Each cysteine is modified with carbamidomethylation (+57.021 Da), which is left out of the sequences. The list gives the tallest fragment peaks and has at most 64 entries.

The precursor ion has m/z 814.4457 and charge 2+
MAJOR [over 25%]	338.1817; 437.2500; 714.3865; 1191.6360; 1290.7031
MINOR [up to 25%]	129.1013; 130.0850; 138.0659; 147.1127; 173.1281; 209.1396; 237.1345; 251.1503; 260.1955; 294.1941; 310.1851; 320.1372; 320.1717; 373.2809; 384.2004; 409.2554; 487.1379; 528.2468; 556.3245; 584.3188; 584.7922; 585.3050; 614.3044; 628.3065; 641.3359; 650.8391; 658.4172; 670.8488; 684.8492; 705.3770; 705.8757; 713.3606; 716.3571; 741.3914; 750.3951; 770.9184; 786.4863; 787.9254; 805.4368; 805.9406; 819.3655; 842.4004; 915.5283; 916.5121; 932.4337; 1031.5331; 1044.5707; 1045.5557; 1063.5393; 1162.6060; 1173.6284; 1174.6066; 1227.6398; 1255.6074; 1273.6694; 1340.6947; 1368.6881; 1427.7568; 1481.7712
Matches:
1) SLHVFEEQRELLK 99%
Modifications: none; Molecular formula: C73H118N20O22; Calculated mass: 1626.8730 Da; Mass error: +2.4 ppm; Intensity explained: 85%; Bond coverage: 9 of 12; Taxon: Pseudoramibacter alactolyticus; Measured neutral mass: 1626.877 Da; Order taken from the database: S1-L2, Q8-E10
Peak annotations: 129.10 y1-H2O, 130.09 y1-NH3, 147.11 y1, 173.13 a2, 209.14 HV-CO internal, 237.13 HV internal, 251.15 LH internal, 260.20 y2, 310.19 a3, 320.17 b3-H2O, 338.18 b3, 373.28 y3, 384.20 HVF internal, 409.26 a4, 437.25 b4, 556.32 a5, 584.32 b5, 628.31 b10(2+), 684.85 b11(2+), 705.38 y11-H2O(2+), 705.88 y11-NH3(2+), 713.36 b6, 714.39 y11(2+), 741.39 b12(2+), 786.49 y6, 805.44 precursor-H2O(2+), 805.94 precursor-H2O(2+) isotope, 842.40 b7, 915.53 y7, 1044.57 y8, 1173.63 y9-H2O, 1174.61 y9-NH3, 1191.64 y9, 1255.61 b10, 1273.67 y10-NH3, 1290.70 y10, 1340.69 a11, 1368.69 b11, 1427.76 y11, 1481.77 b12

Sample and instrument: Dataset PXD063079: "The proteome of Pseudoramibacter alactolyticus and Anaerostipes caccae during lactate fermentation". Organisms in this study: Anaerostipes caccae and Pseudoramibacter alactolyticus. Recorded for this sample: material: cells; time: mid-exponential phase. Proteolysis was carried out with trypsin. Acquisition details: instrument Q Exactive, fragmentation HCD.